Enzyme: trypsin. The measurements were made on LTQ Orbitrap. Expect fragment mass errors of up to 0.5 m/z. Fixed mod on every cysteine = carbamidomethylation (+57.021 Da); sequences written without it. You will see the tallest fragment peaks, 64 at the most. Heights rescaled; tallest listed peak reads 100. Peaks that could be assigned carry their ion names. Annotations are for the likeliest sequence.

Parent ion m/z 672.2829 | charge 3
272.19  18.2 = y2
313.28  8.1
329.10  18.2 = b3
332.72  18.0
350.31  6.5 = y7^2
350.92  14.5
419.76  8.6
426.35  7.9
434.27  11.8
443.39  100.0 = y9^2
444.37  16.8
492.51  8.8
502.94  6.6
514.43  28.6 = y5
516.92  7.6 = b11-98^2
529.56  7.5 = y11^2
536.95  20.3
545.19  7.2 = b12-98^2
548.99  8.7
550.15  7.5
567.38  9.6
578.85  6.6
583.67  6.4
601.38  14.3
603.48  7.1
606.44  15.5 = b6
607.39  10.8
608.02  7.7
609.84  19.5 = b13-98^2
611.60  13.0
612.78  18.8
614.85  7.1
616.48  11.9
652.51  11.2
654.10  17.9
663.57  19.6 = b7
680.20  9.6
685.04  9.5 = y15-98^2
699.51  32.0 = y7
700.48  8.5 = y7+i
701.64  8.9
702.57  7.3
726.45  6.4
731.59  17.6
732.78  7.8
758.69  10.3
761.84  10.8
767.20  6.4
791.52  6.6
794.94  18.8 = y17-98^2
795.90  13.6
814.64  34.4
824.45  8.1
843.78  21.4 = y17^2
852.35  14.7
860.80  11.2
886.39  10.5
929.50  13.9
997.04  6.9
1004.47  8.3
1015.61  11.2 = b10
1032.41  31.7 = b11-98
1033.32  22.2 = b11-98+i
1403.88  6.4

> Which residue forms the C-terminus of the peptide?
Arginine, R.

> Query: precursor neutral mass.
2013.827 Da = 3 × (m/z − 1.00728).

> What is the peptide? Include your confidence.
RGDGYGGS(+79.97)QGDGEGQGGKPR 99%

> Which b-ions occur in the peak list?
b3, b6, b7 and b10.